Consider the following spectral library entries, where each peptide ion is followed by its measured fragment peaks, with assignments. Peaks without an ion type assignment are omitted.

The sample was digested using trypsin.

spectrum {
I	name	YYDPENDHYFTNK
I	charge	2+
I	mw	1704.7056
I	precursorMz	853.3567
[299.13, 4] = a2
[327.13, 3] = b2
[342.13, 1] = int(DPE)
[362.20, 3] = y3
[442.16, 7] = b3
[672.34, 1] = y5
[681.78, 3] = y11-17(2+)
[780.30, 1] = b12(2+)
[809.39, 1] = y6
[1246.54, 2] = y10-18
[1264.55, 25] = y10
[1379.58, 14] = y11
[1541.62, 3] = b12-18
[1705.70, 100] = precursor
}
Est. probability: 99%

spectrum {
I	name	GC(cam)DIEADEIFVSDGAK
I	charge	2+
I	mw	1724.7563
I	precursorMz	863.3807
[333.08, 94] = b3
[390.19, 8] = y4
[446.17, 47] = b4
[477.23, 77] = y5
[547.21, 7] = a5
[557.21, 9] = b5-18
[575.21, 70] = b5
[576.29, 36] = y6
[628.23, 6] = b6-18
[646.24, 13] = b6
[723.36, 100] = y7
[761.27, 9] = b7
[836.44, 25] = y8
[890.32, 43] = b8
[965.50, 8] = y9
[1003.40, 25] = b9
[1080.53, 10] = y10
[1151.55, 22] = y11
[1280.60, 30] = y12
[1393.67, 24] = y13
}
Est. probability: 99%

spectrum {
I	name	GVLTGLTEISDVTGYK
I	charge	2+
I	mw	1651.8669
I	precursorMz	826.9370
[270.18, 6] = b3
[272.16, 8] = int(LTG)
[367.19, 8] = y3
[371.23, 20] = b4
[400.25, 5] = a5
[410.24, 6] = b5-18
[428.25, 18] = b5
[468.24, 9] = y4
[513.33, 10] = a6
[541.33, 54] = b6
[624.37, 6] = b7-18
[642.38, 8] = b7
[665.32, 7] = y6-17
[682.33, 14] = y6
[683.85, 5] = y13-17(2+)
[739.89, 13] = y14-18(2+)
[753.41, 10] = b8-18
[769.37, 41] = y7
[771.42, 11] = b8
[882.45, 24] = y8
[1011.51, 18] = y9
[1112.54, 39] = y10
[1282.65, 14] = y12
[1383.69, 61] = y13
[1496.77, 34] = y14
[1652.87, 100] = precursor
}
Est. probability: 99%

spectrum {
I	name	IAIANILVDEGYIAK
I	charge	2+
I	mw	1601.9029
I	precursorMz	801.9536
[228.13, 9] = int(NI)
[298.21, 27] = b3
[299.17, 7] = int(IAN)
[369.25, 22] = b4
[370.21, 21] = int(AIAN)
[412.25, 28] = int(IANI)
[455.30, 5] = a5
[465.16, 6] = int(DEGY)
[466.26, 63] = b5-17
[483.29, 68] = b5
[579.35, 28] = b6-17
[596.37, 100] = b6
[680.36, 22] = y6
[692.42, 14] = b7-17
[709.45, 15] = b7
[795.38, 52] = y7
[808.52, 11] = b8
[894.45, 64] = y8
[1007.54, 85] = y9
[1120.61, 7] = y10
[1418.78, 31] = y13
[1602.90, 52] = precursor
}
Est. probability: 99%